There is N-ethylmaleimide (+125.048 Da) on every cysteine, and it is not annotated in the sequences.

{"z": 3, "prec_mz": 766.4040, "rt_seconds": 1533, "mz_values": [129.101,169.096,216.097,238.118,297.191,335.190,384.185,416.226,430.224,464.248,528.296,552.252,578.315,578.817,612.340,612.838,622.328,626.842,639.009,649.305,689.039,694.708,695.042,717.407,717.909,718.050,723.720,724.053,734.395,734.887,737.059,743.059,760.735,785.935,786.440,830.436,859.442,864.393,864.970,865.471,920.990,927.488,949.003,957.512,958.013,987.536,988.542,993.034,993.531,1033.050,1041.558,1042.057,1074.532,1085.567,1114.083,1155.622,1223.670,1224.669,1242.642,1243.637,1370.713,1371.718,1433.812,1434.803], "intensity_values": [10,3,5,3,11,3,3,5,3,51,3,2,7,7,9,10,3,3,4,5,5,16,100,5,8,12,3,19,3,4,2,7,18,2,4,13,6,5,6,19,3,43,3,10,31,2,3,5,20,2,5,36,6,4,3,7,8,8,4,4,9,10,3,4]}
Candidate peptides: {"AGSPAGQGTHPLPAKPPAQAQTSK": 0.90}
PTMs: none; Protein match: BY PROTMAP: gi|472584191|gb|EMS21797.1| RNA-binding protein [Rhodosporidium toruloides NP11] (FGENESH: predicted gene_10.115, A0A0K3CL48); Neutral mass: 2296.190 Da; Order taken from the database: A1-G2, G6-Q7, G8-T9, P11-L12, P13-A14, P17-Q21, T22-K24
Explained peaks: 129.101: y1-18 | 216.097: b3 | 297.191: int PAK | 335.190: y3 | 384.185: b5 | 464.248: y9(2+) | 528.296: y10(2+) | 612.340: y12(2+) | 612.838: y12(2+)+i | 694.708: y21(3+) | 717.407: y14(2+) | 717.909: y14(2+)+i | 723.720: y22(3+) | 734.395: b16(2+) | 760.735: precursor-17(3+) | 785.935: y15(2+) | 786.440: y15(2+)+i | 830.436: y8 | 864.393: b10 | 864.970: y17(2+) | 927.488: y9 | 949.003: y19-17(2+) | 957.512: y19(2+) | 993.034: y20(2+) | 1033.050: y21-17(2+) | 1041.558: y21(2+) | 1074.532: b12 | 1223.670: y12 | 1224.669: y12+i | 1370.713: b15 | 1371.718: b15+i | 1433.812: y14

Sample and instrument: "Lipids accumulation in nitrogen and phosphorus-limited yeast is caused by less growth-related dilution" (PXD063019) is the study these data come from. The study's record names Yarrowia lipolytica and Rhodotorula toruloides. Cryomilled cells lysed in SDS, reduced, NEM-alkylated, methanol-chloroform precipitated, UPS2 spiked, LysC/trypsin digested, medium-pH reverse-phase fractionated into 24 fractions; label-free DDA on nLC-1200 with Orbitrap Fusion Lumos, 90-min gradient. Experimental condition: strain: IFO0880; material: cells; method: label-free data-dependent acquisition, Orbitrap Fusion Lumos. The peptides result from digestion with trypsin. Fragmentation mode: HCD.